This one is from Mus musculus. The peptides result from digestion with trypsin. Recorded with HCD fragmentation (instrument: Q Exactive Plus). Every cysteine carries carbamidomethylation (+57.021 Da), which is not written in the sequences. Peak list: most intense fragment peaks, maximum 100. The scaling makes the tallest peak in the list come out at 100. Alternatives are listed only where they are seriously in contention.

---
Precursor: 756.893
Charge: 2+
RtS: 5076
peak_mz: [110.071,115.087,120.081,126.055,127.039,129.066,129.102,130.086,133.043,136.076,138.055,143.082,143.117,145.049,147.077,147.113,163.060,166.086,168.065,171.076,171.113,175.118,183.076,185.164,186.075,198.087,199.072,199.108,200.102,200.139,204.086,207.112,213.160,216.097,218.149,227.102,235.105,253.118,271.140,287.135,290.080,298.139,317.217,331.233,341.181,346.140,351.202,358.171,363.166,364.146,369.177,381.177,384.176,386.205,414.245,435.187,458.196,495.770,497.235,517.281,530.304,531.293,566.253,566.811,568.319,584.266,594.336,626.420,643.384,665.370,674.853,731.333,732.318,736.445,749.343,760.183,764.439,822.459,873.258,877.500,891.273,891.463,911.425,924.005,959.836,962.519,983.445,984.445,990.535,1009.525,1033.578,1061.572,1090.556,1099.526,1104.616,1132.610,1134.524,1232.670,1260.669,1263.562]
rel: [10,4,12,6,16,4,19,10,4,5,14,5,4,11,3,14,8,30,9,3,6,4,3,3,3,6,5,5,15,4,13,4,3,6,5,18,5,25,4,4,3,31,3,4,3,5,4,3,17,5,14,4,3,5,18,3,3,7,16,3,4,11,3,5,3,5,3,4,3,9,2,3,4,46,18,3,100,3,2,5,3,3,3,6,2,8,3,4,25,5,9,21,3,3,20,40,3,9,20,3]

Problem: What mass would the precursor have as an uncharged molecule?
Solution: In daltons, 1511.771, from (m/z − 1.00728) × 2.

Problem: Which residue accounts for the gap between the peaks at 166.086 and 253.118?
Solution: A residue mass of 87.032, that of serine (S), matches the observed gap of 87.032.

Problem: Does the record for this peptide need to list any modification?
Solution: No reportable modification.

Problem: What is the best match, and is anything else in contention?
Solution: VASRPGPVPEAAQSF, 99%

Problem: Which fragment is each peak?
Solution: 115.087: internal AA-28; 120.081: F immonium; 143.082: internal AA; 143.117: a2; 166.086: y1; 171.113: b2; 198.087: internal QS-18; 199.108: internal PE-28; 200.102: internal AQ; 216.097: internal QS; 227.102: internal PE; 235.105: y2-18; 253.118: y2; 271.140: internal AAQ; 287.135: internal AQS; 298.139: internal PEA; 351.202: internal PGPV; 358.171: internal AAQS; 363.166: y3-18; 364.146: y3-17; 369.177: internal PEAA; 381.177: y3; 414.245: b4; 435.187: y4-17; 495.770: b10^2+; 497.235: internal PEAAQ; 531.293: b11^2+; 566.811: b12^2+; 568.319: b6; 584.266: internal PEAAQS; 665.370: b7; 731.333: y7-18; 732.318: y7-17; 736.445: a8; 749.343: y7; 764.439: b8; 990.535: b10; 1033.578: a11; 1061.572: b11; 1104.616: a12; 1132.610: b12; 1232.670: a13; 1260.669: b13

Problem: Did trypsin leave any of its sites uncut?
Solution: None were missed.

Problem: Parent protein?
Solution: Myosin-14 (Myh14, Q6URW6), residues 13 to 27.